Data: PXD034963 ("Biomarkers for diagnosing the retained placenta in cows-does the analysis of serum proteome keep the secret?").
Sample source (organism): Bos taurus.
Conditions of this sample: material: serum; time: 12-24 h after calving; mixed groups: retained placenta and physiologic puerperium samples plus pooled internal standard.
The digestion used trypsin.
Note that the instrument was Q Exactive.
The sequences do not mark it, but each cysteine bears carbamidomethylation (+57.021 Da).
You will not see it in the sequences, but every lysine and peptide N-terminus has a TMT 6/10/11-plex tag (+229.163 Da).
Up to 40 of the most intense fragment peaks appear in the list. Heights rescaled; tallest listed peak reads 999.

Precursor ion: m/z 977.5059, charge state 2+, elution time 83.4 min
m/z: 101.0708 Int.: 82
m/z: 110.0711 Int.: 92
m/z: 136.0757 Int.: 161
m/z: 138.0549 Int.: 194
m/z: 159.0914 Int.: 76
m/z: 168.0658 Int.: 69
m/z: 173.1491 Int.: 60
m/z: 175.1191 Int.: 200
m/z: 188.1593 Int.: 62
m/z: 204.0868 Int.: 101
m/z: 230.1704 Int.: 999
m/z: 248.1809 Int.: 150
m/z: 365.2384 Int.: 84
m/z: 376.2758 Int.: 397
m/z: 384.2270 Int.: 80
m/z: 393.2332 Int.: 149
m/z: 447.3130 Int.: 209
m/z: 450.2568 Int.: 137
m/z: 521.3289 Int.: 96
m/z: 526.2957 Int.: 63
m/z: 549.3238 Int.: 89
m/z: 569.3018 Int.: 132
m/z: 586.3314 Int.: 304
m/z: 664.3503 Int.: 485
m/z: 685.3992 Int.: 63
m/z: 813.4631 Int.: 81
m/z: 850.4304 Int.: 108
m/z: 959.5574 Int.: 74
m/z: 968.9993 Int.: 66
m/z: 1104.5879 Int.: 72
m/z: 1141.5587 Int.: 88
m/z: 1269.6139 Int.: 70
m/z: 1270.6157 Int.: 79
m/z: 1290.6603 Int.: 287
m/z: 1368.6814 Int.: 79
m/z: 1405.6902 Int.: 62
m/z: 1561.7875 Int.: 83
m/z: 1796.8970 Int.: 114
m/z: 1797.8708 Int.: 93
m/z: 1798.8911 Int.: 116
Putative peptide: YGVDWYQQVPGSGLR (prob. 99%)
Elemental formula: C87[13C]4H133N22[15N]O25; Calculated mass: 1952.9948 Da; Mass error: +1.3 ppm; Matched intensity: 69%; Organism: Bos taurus; Observed mass: 1952.997 Da; Residues the ladder does not order: Y6-Q7, P10-L14
Ions assigned:
101.0708 Imm-Q
136.0757 Imm-Y
159.0914 Imm-W
175.1191 y1
230.1704 cleaved tag
365.2384 a1
393.2332 b1
450.2568 b2
521.3289 a3
549.3238 b3
569.3018 y6-NH3
586.3314 y6
664.3503 b4
685.3992 y7
813.4631 y8
850.4304 b5
968.9993 precursor-NH3++
1104.5879 y10
1141.5587 b7
1269.6139 b8
1270.6157 b8 M+1
1290.6603 y11
1368.6814 b9
1405.6902 y12
1561.7875 y14